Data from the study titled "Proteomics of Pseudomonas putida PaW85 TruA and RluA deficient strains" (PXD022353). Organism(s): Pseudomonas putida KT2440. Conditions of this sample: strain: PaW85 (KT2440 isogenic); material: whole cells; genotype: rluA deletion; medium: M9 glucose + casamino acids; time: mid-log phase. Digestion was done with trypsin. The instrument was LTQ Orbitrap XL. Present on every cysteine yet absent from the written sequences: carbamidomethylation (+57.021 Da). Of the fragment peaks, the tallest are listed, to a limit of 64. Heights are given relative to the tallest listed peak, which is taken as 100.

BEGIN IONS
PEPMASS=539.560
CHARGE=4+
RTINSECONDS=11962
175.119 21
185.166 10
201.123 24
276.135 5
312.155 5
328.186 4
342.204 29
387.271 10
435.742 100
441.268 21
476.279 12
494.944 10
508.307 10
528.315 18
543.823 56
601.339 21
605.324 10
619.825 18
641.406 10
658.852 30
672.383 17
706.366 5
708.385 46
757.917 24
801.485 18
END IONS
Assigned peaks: 543.823 [y9++], 708.385 [y12++], 658.852 [y11++], 757.917 [y13++], 175.119 [y1], 601.339 [y10++], 528.315 [b5], 508.307 [y8++], 641.406 [b6], 387.271 [y3], 328.186 [internal-DLV]
Sequence: SKVNVLVVDDAPFIRDLVR
Confidence: secure
Also possible: none
Calculated monoisotopic mass: 2154.2161 Da
Intensity explained: 47%
Protein: Response regulator (PP_5324, Q88C59)
Position in protein: 2-20
Neutral mass: 2154.211 Da
Residues whose order the peaks leave open: S1-V5, P12-D16, L17-V18